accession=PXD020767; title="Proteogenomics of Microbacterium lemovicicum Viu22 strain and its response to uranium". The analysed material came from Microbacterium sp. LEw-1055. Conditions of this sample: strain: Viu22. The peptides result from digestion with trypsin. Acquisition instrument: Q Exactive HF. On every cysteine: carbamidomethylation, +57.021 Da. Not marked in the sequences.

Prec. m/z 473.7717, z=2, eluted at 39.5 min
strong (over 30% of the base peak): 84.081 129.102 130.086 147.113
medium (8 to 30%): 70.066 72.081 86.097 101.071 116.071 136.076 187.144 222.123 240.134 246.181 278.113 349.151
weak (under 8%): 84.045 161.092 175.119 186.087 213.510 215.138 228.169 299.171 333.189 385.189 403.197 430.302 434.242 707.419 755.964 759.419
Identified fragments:
| m/z | ion |
|---|---|
| 72.081 | V immonium |
| 84.045 | a1 |
| 84.081 | K-NH3 immonium |
| 86.097 | L/I immonium |
| 101.071 | Q immonium |
| 129.102 | y1-H2O |
| 130.086 | y1-NH3 |
| 136.076 | Y immonium |
| 147.113 | y1 |
| 186.087 | internal NA |
| 222.123 | b2-H2O |
| 228.169 | y2-H2O |
| 240.134 | b2 |
| 246.181 | y2 |
| 278.113 | internal YN |
| 299.171 | internal NAL |
| 349.151 | internal YNA |
| 385.189 | b3-H2O |
| 403.197 | b3 |
| 430.302 | y4 |
Suggested sequence: (-17.03)-QKYNALVK 0.75; else (-17.03)-QKYNAIVK 0.20
Leucine and isoleucine cannot be told apart here.